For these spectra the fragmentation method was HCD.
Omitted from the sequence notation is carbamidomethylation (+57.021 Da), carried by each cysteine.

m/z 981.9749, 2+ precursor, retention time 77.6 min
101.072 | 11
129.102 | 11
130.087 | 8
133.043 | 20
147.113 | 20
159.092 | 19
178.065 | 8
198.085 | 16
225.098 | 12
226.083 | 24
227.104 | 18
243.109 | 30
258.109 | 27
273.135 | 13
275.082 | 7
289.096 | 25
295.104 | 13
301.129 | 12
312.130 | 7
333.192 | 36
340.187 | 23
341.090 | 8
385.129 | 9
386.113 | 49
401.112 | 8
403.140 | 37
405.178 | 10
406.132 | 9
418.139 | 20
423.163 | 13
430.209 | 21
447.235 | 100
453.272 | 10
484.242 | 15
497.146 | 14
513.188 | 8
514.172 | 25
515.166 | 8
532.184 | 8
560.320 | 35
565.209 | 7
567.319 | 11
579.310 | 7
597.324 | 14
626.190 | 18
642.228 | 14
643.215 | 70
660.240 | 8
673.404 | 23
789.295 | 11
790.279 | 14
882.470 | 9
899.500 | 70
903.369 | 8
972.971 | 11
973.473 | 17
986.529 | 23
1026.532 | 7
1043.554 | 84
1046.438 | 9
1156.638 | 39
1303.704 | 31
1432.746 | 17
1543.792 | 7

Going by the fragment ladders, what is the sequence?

The precursor ion (m/z 981.9749, charge 2+) has a neutral mass of 1961.935 Da.

y ladder (C-terminus first), start = water + proton (19.018):
y1 147.113: +128.095 = K
y2 333.192: +186.079 = W
y3 447.235: +114.043 = N
y4 560.320: +113.085 = L/I
y5 673.404: +113.084 = L/I
y7 899.500: +226.096 = maybe E + P; order not shown
y8 986.529: +87.029 = S
y9 1043.554: +57.025 = G
y10 1156.638: +113.084 = L/I
y11 1303.704: +147.066 = F
y12 1432.746: +129.042 = E
Gap between the last y ion and the whole peptide (MH+): 530.20 = a gap, left open

b ladder as read from the N-terminus, with a proton (1.007) as the base:
b2 243.109: +242.102 = maybe N + Q; order not shown
b3 403.140: +160.031 = C(+57.02)
b5 660.240: +257.100 = maybe A + W, or C(+57.02) + P, or E + Q; order not shown

b 403.140 plus y 1432.746 differs from the neutral mass plus two protons by 128.06 = Q

Combined: [242.102 Da]CQEFLGS[226.096 Da]LLNWK. These steps give only the mass of each gap. Any L could be I.

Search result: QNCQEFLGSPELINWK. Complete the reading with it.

242.102: QN, 242.102 by calculation
226.096: PE, 226.095 by calculation
Its calculated mass is 1961.931 Da, and the precursor gives 1961.935.

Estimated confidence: confident
Peaks accounted for: 101.07 is a1+, 129.10 is y1-H2O+, 130.09 is y1-NH3+, 133.04 is imm(C(cam)), 147.11 is y1+, 159.09 is imm(W), 225.10 is b2-H2O+, 226.08 is b2-NH3+, 227.10 is PE internal, 243.11 is b2+, 258.11 is QE internal, 273.14 is NW-CO internal, 275.08 is NC internal, 289.10 is CQ internal, 301.13 is NW internal, 333.19 is y2+, 340.19 is PEL internal, 385.13 is b3-H2O+, 386.11 is b3-NH3+, 403.14 is b3+, 405.18 is QEF internal, 418.14 is CQE internal, 430.21 is y3-NH3+, 447.24 is y3+, 453.27 is PELI internal, 513.19 is b4-H2O+, 514.17 is b4-NH3+, 532.18 is NCQE internal, 560.32 is y4+, 565.21 is CQEF internal, 642.23 is b5-H2O+, 643.22 is b5-NH3+, 660.24 is b5+, 673.40 is y5+, 789.30 is b6-H2O+, 790.28 is b6-NH3+, 882.47 is y7-NH3+, 899.50 is y7+, 903.37 is b7-NH3+, 972.97 is parent-H2O++, 973.47 is parent-H2O++ M+1, 986.53 is y8+, 1026.53 is y9-NH3+, 1043.55 is y9+, 1046.44 is b9-H2O+, 1156.64 is y10+, 1303.70 is y11+, 1432.75 is y12+, 1543.79 is y13-NH3+